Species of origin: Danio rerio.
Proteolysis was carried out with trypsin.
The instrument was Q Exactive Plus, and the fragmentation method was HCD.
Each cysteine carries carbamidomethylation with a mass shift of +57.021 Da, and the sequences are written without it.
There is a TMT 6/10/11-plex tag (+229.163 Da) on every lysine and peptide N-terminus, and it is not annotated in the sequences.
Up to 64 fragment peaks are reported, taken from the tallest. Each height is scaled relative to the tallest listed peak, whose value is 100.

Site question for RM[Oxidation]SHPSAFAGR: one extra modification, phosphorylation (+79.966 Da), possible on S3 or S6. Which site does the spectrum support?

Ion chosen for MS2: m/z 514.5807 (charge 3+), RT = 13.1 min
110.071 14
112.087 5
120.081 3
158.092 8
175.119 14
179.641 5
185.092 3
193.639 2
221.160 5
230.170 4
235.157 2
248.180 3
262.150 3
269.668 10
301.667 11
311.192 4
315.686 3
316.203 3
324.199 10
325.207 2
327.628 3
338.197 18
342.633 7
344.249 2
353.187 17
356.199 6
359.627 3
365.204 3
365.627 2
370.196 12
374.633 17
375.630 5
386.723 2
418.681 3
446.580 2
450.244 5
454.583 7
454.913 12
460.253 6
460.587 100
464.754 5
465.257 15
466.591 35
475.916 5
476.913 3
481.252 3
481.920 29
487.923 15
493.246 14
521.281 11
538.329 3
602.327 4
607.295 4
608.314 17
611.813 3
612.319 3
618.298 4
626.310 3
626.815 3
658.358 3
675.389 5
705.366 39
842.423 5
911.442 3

y7^2+ at 353.187, y6 at 608.314 and y7 at 705.366: consistent with S3, not with S6. The site is S3, and the peptide is written RM[Oxidation]S[Phospho]HPSAFAGR.

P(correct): 99%
Peak labels: 175.119 [y1], 450.244 [y4], 521.281 [y5], 608.314 [y6], 705.366 [y7], 353.187 [y7^2+], 842.423 [y8], 193.639 [b1^2+], 158.092 [y1-NH3], 911.442 [y9-H3PO4], 602.327 [b3-H3PO4], 301.667 [b3-H3PO4^2+], 370.196 [b4-H3PO4^2+], 481.920 [precursor-H3PO4^3+], 493.246 [precursor-CH4SO^3+], 110.071 [immonium H], 112.087 [immonium R-NH3], 120.081 [immonium F], 230.170 [intact tag]